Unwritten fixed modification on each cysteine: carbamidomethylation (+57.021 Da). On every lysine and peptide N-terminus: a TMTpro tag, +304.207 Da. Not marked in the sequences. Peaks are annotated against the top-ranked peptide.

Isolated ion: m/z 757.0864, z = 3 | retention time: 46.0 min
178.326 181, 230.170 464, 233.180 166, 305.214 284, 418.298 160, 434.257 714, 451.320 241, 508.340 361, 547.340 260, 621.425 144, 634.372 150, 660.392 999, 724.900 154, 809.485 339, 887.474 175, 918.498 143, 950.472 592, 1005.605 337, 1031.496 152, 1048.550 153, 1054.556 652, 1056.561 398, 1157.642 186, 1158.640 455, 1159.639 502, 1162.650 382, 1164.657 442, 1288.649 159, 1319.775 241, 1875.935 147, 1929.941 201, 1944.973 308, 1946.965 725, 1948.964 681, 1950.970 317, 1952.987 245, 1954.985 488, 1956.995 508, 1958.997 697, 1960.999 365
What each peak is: 451.320 = y1 +K; 508.340 = y2 +G; 621.425 = y3 +L; 809.485 = y5 +GM; 1005.605 = y7 +PV; 1319.775 = y10 +GTR; 660.392 = y10++; 918.498 = y15++; 434.257 = b1 +E; 547.340 = b2 +I; 634.372 = b3 +S; 950.472 = b6 +NSD; 305.214 = intact tag
Proposed peptides:
1) EISNSDGTRPVGMLGK	near certain
PTMs: only the fixed ones
Precursor mass error: -0.9 ppm
Backbone bonds with an ion: 9 of 15
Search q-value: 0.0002
Precursor neutral mass: 2268.237 Da
Order not fixed by the main ion series: N4-D6, G7-R9, P10-V11, G12-M13

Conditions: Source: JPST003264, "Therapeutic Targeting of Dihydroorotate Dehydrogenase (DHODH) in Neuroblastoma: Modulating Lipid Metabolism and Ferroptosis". The analysed material came from Homo sapiens. Experimental condition: strain: SK-N-BE(2)C; material: cells; medium: DMEM with 10% fetal bovine serum; mixed conditions: Regorafenib vs DMSO vehicle, DHODH shRNA knockdown vs LacZ control; fraction: fraction 7. Digestion was done with trypsin. Run on Orbitrap Fusion Lumos, fragmented with HCD.